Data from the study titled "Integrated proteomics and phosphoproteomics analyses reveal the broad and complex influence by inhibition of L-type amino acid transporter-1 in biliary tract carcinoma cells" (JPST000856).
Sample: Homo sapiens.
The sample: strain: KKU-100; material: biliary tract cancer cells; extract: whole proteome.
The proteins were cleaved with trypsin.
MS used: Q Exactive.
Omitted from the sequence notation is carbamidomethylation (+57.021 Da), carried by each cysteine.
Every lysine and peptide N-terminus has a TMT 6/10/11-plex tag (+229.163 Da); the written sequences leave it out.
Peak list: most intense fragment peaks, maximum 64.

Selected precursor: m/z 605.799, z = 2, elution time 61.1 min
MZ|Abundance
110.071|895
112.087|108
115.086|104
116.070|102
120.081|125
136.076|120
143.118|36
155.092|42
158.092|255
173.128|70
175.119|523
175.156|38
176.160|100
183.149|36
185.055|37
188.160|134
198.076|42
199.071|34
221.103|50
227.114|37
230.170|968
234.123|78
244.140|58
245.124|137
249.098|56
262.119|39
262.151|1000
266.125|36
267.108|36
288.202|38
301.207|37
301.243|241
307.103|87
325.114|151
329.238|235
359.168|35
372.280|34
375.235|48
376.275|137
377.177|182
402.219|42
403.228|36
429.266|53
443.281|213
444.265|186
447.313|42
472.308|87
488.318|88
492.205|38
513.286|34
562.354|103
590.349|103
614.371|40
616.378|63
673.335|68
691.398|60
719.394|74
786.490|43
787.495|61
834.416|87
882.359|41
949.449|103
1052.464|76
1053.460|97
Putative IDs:
1. VNFEDDSR | 0.99
Mods: only the fixed ones
Calculated mass: 1209.5829 Da
Share of listed intensity explained: 57%
Cleavages seen: 7 of 7
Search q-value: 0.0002
Neutral mass: 1209.583 Da
Annotated peaks:
ion	m/z
imm(R-NH3)	112.087
imm(F)	120.081
y1-NH3	158.092
y1	175.119
cleaved tag	230.170
internal NF-CO	234.123
y2-H2O	244.140
y2-NH3	245.124
internal NF	262.119
y2	262.151
a1	301.243
b1	329.238
y3-H2O	359.168
y3	377.177
b2	443.281
y4	492.205
a3	562.354
b3	590.349
a4	691.398
b4	719.394
b5	834.416
y7	882.359
b6	949.449